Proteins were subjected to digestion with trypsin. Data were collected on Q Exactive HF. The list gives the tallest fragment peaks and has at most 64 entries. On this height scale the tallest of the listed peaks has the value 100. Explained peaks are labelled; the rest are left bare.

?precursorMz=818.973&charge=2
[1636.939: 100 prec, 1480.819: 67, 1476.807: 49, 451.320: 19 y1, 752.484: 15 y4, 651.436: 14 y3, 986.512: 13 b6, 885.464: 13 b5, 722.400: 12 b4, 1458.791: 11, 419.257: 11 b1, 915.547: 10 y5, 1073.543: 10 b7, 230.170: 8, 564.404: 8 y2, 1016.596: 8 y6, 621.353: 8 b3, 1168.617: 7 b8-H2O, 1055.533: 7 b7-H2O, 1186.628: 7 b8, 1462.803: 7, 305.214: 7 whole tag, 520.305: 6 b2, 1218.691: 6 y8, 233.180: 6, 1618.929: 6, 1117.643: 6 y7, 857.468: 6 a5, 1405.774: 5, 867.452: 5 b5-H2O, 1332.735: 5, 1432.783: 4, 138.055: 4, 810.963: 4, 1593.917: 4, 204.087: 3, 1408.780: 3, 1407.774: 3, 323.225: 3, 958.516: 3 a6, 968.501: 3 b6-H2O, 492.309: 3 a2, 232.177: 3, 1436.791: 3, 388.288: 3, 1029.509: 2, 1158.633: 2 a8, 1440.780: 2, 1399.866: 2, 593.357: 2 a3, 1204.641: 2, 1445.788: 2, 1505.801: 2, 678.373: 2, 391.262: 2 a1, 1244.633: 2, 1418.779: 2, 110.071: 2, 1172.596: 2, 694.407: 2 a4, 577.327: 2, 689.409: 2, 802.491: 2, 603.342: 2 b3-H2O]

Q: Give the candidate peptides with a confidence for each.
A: (+304.21)-NTTTYTSLK(+304.21), confident

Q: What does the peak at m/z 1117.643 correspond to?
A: That peak, m/z 1117.643, is y7: the last 7 residues (TTYTSLK), charge 1+.